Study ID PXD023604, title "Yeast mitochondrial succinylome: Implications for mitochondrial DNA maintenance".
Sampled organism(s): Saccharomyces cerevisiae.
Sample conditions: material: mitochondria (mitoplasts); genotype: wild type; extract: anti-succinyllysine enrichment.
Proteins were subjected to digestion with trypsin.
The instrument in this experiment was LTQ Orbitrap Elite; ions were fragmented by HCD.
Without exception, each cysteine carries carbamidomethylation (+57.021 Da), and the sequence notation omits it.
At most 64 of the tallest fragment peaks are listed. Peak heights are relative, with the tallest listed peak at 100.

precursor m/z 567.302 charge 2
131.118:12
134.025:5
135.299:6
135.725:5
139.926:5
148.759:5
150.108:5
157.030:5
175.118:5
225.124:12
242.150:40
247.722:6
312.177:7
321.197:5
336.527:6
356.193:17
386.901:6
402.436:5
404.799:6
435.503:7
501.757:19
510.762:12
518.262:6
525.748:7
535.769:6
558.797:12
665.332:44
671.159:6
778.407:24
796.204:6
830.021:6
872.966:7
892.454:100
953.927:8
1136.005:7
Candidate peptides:
* LQNIFK(+100.02)DR (very high)
Formula: C50H80N14O16
Calculated monoisotopic mass: 1132.5877 Da
Backbone bonds with an ion: 6 of 7
From protein: Small ribosomal subunit protein mS45 (MRPS35, P53292)
Location: 125-132
Fragment ions:
175.118 → y1
225.124 → b2-NH3
242.150 → b2
356.193 → b3
501.757 → y7-H2O 2+
510.762 → y7 2+
518.262 → y3
558.797 → prec-NH3 2+
665.332 → y4
778.407 → y5
892.454 → y6